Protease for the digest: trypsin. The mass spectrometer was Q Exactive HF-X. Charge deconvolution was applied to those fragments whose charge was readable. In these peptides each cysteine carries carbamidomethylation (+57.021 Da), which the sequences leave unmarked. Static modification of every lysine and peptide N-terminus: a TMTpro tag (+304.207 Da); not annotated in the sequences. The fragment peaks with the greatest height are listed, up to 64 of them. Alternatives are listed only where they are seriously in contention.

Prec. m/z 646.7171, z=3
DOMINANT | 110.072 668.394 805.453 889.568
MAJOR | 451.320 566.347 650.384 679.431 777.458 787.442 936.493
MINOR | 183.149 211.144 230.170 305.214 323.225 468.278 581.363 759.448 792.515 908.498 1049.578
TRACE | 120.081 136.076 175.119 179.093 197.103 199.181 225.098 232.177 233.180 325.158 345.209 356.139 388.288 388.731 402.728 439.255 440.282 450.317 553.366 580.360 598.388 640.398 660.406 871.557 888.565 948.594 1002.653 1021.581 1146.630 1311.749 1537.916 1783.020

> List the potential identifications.
* YISHMLPLLDK | 0.99

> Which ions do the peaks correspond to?
ion	m/z
b4	805.45
H immonium	110.07
b3	668.39
y5	889.57
b4-H2O	787.44
b5	936.49
a4	777.46
y3	679.43
y1	451.32
y2	566.35
b3-H2O	650.38
int LP-CO	183.15
int LP	211.14
b6	1049.58
b2	581.36
b1	468.28
y4	792.52
a5	908.50
intact tag	305.21
a6	1021.58
y6	1002.65
int SH-CO	197.10
int PLLD	439.26
b7	1146.63
Y immonium	136.08
a1	440.28
a2	553.37
int SH	225.10
int SHM	356.14
y5-H2O	871.56
a3	640.40

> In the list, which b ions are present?
b1, b2, b3, b4, b5, b6 and b7.

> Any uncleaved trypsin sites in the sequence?
None present.

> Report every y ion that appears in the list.
y1, y2, y3, y4, y5 and y6.